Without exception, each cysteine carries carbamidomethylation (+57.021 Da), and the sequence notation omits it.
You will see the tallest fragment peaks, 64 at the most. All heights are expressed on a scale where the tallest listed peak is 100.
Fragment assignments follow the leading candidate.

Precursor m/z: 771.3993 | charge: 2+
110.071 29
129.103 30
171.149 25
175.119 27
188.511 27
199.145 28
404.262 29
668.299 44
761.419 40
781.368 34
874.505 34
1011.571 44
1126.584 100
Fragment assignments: 404.262 (y3 +TRK), 761.419 (y6 +LDE), 874.505 (y7 +L), 1011.571 (y8 +H), 1126.584 (y9 +D), 668.299 (b6), 129.103 (y1-18), 110.071 (immonium H)
First choice: SSQIDHLLDETRK
Assignment confidence: highly likely, 90%
Mods: none
Elemental formula: C64H108N20O24
Monoisotopic mass: 1540.7845 Da
Precursor error: -0.3 ppm
Intensity explained: 71%
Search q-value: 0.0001

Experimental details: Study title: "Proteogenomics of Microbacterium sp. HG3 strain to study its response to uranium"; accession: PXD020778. The sample was sourced from Microbacterium sp. Sample details: strain: HG3. The sample was digested using trypsin. Acquisition was done on Q Exactive HF.